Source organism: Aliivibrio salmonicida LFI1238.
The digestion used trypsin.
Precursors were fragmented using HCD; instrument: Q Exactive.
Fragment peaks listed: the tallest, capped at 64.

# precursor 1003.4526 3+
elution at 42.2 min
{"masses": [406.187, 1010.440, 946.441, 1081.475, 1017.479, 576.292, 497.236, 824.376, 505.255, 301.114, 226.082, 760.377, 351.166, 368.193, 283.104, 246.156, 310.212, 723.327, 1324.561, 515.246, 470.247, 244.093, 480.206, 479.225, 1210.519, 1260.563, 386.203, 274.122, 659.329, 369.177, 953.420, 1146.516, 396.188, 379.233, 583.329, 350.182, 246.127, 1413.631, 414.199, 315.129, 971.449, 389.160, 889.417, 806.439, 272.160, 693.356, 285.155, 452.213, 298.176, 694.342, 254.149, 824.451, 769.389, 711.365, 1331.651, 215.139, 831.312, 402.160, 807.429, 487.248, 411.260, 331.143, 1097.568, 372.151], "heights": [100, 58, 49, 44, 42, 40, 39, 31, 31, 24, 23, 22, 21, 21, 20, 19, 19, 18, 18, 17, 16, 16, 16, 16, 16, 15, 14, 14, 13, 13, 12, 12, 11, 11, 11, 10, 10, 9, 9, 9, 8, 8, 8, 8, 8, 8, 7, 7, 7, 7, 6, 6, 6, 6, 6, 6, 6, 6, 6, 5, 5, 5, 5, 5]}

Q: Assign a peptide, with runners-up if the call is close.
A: ENGLTPVLC[+57.0215]IGESDAQNEAGETM[+15.9949]AVC[+57.0215]AR 99%

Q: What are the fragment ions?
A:
y2	246.156
y3	406.187
y4	505.255
y5	576.292
y6	723.327
y7	824.376
y8	953.420
y9	1010.440
y10	1081.475
y11	1210.519
y12	1324.561
b2	244.093
b3	301.114
b4	414.199
b5	515.246
b7	711.365
b8	824.451
b10	1097.568
y3-NH3	389.160
y4-H2O	487.248
y6-CH4SO	659.329
y7-CH4SO	760.377
y8-CH4SO	889.417
y9-CH4SO	946.441
y10-CH4SO	1017.479
y11-CH4SO	1146.516
y12-CH4SO	1260.563
b2-H2O	226.082
b3-H2O	283.104
b4-H2O	396.188
b5-H2O	497.236
b7-H2O	693.356
b7-NH3	694.342
b8-H2O	806.439
b8-NH3	807.429
a4	386.203
int. LT	215.139
int. LC[+57.0215]-CO	246.127
int. GLT-H2O	254.149
int. GLT	272.160
int. LC[+57.0215]	274.122
int. NGL	285.155
int. TPV	298.176
int. PVL	310.212
int. DAQ	315.129
int. C[+57.0215]IG	331.143
int. QNE	372.151
int. SDAQ	402.160
int. LTPV	411.260
int. PVLC[+57.0215]I	583.329

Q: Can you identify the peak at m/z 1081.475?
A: You are looking at y10 at m/z 1081.475, which corresponds to the last 10 residues (AGETMAVCAR), charge 1+.

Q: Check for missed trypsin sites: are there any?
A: Missed cleavages: none.